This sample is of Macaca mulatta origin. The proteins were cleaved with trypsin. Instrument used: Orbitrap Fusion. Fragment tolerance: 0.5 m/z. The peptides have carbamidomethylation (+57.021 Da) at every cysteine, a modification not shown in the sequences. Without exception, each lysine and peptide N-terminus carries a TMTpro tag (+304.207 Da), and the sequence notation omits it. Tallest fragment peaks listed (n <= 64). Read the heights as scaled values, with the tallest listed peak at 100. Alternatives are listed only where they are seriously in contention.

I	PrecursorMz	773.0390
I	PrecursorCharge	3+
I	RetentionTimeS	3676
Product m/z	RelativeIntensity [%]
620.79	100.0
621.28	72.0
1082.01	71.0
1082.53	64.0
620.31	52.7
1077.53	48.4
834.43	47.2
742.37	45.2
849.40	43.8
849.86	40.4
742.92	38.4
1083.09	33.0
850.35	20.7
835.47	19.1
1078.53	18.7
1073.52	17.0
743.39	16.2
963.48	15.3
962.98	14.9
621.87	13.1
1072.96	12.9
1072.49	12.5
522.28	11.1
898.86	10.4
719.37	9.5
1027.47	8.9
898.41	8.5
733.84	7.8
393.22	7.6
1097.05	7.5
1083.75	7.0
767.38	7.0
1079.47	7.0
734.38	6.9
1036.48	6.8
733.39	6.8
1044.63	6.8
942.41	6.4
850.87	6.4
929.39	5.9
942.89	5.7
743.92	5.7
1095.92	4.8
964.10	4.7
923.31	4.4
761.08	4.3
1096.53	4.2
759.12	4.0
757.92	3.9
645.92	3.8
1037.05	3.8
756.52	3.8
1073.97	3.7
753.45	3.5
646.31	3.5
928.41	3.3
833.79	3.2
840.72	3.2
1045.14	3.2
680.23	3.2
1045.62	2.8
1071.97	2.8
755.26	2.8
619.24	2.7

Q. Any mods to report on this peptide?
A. No, none to report.

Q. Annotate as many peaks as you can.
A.
393.22 → y3 +FAR
522.28 → y4 +E
928.41 → y7 +NYE
1027.47 → y8 +V
620.79 → y10++ +GR
742.37 → y12++ +QD
849.40 → y14++ +VD
942.41 → y16++ +AD
620.31 → b3 +EAD
719.37 → b4 +V
834.43 → b5 +D
1077.53 → b7 +QD
645.92 → b9++ +GR
962.98 → b14++
1036.48 → b15++ +F
1072.49 → b16++ +A
898.86 → b13++ or y15-NH3++
835.47 → b5 isotope
1078.53 → b7 isotope

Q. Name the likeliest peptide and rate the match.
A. EADVDQDGRVNYEEFAR
Posterior probability: 99%

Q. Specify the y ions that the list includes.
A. y3, y4, y7, y8, y10, y12, y14 and y16.

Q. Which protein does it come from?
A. Calmodulin like 5 (CALML5, F7HMI0), residues 125 to 141.

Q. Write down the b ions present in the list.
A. b3, b4, b5, b7, b9, b14, b15 and b16.

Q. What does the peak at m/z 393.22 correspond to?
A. Peak at m/z 393.22, assigned y3: the last 3 residues (FAR), charge 1+.